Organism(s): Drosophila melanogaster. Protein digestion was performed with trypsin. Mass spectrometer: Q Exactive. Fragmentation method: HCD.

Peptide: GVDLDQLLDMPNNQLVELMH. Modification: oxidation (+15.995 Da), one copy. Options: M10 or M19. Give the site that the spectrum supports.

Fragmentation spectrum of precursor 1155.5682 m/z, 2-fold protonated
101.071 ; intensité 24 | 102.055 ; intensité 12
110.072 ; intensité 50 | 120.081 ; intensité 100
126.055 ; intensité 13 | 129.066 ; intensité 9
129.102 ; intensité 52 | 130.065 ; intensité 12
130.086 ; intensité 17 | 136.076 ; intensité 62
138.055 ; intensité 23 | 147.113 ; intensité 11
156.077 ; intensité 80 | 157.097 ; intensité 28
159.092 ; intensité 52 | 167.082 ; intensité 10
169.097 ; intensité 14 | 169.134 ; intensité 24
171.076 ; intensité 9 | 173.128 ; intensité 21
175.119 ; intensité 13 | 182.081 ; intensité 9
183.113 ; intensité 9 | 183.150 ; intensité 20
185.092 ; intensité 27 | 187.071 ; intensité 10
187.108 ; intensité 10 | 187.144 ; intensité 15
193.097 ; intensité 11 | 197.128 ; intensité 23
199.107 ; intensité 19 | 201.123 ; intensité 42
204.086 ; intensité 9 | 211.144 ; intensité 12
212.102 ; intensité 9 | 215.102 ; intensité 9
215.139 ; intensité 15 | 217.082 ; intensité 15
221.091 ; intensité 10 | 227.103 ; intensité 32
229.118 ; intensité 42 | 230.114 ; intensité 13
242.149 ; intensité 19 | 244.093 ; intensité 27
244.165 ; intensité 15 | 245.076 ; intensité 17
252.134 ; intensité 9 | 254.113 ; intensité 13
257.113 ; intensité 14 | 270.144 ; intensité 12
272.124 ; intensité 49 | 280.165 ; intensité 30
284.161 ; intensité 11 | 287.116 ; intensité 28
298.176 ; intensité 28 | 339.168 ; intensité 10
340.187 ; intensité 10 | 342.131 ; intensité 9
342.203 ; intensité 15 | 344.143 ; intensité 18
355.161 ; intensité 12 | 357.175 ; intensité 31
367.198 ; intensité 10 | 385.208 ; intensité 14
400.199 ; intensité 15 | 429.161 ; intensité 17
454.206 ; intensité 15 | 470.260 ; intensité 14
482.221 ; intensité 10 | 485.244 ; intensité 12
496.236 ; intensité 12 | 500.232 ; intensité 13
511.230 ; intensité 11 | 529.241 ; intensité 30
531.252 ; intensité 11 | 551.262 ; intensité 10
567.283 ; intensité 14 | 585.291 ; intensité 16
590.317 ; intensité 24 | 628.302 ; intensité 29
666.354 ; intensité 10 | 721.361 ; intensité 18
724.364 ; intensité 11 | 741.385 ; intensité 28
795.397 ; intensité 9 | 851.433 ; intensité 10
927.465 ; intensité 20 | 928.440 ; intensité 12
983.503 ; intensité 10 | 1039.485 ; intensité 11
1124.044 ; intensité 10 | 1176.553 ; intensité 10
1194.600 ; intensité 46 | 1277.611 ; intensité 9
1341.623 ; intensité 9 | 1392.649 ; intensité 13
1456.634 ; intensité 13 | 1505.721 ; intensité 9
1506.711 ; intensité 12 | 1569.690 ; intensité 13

The site is M10, and the peptide is written GVDLDQLLDM(+15.99)PNNQLVELMH. The modification must be on M10, not on M19, to fit y_2 at 287.116, y_4 at 529.241 and y_10 at 1194.600.

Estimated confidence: 90%
What each peak is:
101.071: immonium Q
102.055: immonium E
110.072: immonium H
129.102: a_2
156.077: y_1
157.097: b_2
254.113: b_3-H2O
272.124: b_3
287.116: y_2
342.203: int LLD
344.143: int DLD
357.175: int LDQ
367.198: b_4-H2O
385.208: b_4
400.199: y_3
454.206: int PNNQ
470.260: int LDQL
482.221: b_5-H2O
500.232: b_5
511.230: y_4-H2O
529.241: y_4
628.302: b_6
666.354: int PNNQLV
724.364: b_7-NH3
741.385: b_7
851.433: y_7-H2O
983.503: y_8
1194.600: y_10
1341.623: y_11
1392.649: y_12-CH4SO
1456.634: y_12
1505.721: b_14-CH4SO